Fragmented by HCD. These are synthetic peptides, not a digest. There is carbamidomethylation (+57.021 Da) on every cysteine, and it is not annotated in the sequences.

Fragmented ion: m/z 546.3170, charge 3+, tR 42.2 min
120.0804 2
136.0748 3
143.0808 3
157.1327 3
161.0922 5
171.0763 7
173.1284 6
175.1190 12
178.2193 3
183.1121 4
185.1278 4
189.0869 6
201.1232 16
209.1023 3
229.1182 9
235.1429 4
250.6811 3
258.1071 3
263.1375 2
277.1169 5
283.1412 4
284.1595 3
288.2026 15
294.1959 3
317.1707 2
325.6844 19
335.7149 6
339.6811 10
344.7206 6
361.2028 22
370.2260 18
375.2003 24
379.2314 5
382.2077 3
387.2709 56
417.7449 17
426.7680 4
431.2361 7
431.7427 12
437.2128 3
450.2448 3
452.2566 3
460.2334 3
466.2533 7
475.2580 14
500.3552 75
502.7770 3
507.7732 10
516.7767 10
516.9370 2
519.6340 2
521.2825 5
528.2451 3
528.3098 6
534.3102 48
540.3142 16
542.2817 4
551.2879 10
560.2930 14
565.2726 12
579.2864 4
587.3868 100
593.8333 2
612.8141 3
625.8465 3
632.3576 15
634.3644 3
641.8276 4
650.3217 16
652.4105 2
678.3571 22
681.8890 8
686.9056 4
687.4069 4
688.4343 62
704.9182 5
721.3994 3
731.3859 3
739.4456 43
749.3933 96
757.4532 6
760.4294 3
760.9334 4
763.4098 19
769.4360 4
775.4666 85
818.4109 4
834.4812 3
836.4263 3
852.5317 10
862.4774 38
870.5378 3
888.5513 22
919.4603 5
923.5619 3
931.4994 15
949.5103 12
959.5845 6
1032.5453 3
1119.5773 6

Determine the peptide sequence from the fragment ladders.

With a charge of 3+, the precursor at m/z 546.3170 amounts to 1635.929 Da as a neutral molecule.

y ions, from the C-terminus, starting at water plus a proton (19.018):
y1 175.1190: +156.1012 = R
y2 288.2026: +113.0836 = L/I
y3 387.2709: +99.0683 = V
y4 500.3552: +113.0843 = L/I
y5 587.3868: +87.0316 = S
y6 688.4343: +101.0475 = T
y7 775.4666: +87.0323 = S
y8 888.5513: +113.0847 = L/I
y9 959.5845: +71.0332 = A
What is left from the last y ion to MH+: 677.35 = a gap of unknown composition

Beginning at a proton (1.007), read the b ions from the N-terminus:
b2 229.1182: +228.1109 = a gap that fits D + L/I, or E + V, or M + P (order open)
b4 437.2128: +208.0946 = a gap that fits A + H (order open)
b5 565.2726: +128.0598 = Q
b6 678.3571: +113.0845 = L/I
b7 749.3933: +71.0362 = A
b8 862.4774: +113.0841 = L/I
b9 949.5103: +87.0329 = S

From these steps alone: [gap 228.1109][gap 208.0946]QLALSTSLVLR. Any L could be I.

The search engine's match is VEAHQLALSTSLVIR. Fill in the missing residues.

- VE: calculated 228.111, observed 228.1109
- AH: calculated 208.096, observed 208.0946
Its calculated mass is 1635.931 Da, and the precursor gives 1635.929.

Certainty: confident
Assigned peaks: 175.1190 [y1], 288.2026 [y2], 387.2709 [y3], 500.3552 [y4], 250.6811 [y4 2+], 587.3868 [y5], 294.1959 [y5 2+], 688.4343 [y6], 344.7206 [y6 2+], 775.4666 [y7], 888.5513 [y8], 959.5845 [y9], 704.9182 [y13 2+], 769.4360 [y14 2+], 229.1182 [b2], 437.2128 [b4], 565.2726 [b5], 283.1412 [b5 2+], 678.3571 [b6], 339.6811 [b6 2+], 749.3933 [b7], 375.2003 [b7 2+], 862.4774 [b8], 431.7427 [b8 2+], 949.5103 [b9], 475.2580 [b9 2+], 625.8465 [b12 2+], 335.7149 [y6-H2O 2+], 757.4532 [y7-H2O], 379.2314 [y7-H2O 2+], 870.5378 [y8-H2O], 760.4294 [y14-H2O 2+], 731.3859 [b7-H2O], 931.4994 [b9-H2O], 466.2533 [b9-H2O 2+], 1032.5453 [b10-H2O], 516.7767 [b10-H2O 2+], 1119.5773 [b11-H2O], 560.2930 [b11-H2O 2+], 201.1232 [a2], 721.3994 [a7], 834.4812 [a8], 540.3142 [precursor-H2O 3+], 157.1327 [internal LA-CO], 161.0922 [internal ST-CO], 171.0763 [internal ST-H2O], 185.1278 [internal LA], 189.0869 [internal ST], 209.1023 [internal AH], 450.2448 [internal AHQL], 760.9334 [y14-H2O 2+ isotope]